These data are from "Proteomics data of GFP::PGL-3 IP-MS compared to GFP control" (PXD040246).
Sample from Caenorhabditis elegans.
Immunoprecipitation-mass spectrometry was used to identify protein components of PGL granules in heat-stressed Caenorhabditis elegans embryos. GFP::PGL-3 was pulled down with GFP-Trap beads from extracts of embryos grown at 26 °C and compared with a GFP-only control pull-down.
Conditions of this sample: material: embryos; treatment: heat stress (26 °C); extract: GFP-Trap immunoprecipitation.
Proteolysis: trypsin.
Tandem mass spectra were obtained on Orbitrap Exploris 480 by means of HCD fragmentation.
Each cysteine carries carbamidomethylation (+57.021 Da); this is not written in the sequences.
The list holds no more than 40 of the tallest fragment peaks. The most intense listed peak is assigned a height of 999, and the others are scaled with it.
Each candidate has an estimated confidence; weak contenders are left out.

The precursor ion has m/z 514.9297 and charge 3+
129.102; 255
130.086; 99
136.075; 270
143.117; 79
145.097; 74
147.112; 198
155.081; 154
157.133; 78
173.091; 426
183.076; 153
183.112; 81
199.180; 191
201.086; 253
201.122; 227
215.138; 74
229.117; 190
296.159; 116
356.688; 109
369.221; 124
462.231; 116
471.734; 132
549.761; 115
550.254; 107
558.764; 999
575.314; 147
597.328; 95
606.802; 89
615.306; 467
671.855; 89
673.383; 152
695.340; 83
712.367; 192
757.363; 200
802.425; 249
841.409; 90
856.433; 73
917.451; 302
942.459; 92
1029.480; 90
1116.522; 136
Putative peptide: EALLSSTEHLNNSK (0.99)
Formula: C64H107N19O25; Theoretical neutral mass: 1541.7686 Da; Matched intensity: 68%; From protein: BEN domain-containing protein (CELE_F12F6.1, G5EE62); Position in protein: 673-686; Organism: Caenorhabditis elegans; Observed mass: 1541.767 Da
Labelled peaks:
m/z 129.102: y1-18
m/z 130.086: y1-17
m/z 147.112: y1
m/z 173.091: a2
m/z 183.076: b2-18
m/z 183.112: LS-18 internal
m/z 201.086: b2
m/z 201.122: LS internal
m/z 296.159: b3-18
m/z 356.688: y6^2
m/z 462.231: y4
m/z 471.734: y8^2
m/z 549.761: y10-18^2
m/z 550.254: y10-17^2
m/z 558.764: y10^2
m/z 575.314: y5
m/z 606.802: y11-17^2
m/z 615.306: y11^2
m/z 671.855: y12^2
m/z 695.340: y6-17
m/z 712.367: y6
m/z 841.409: y7
m/z 942.459: y8
m/z 1029.480: y9
m/z 1116.522: y10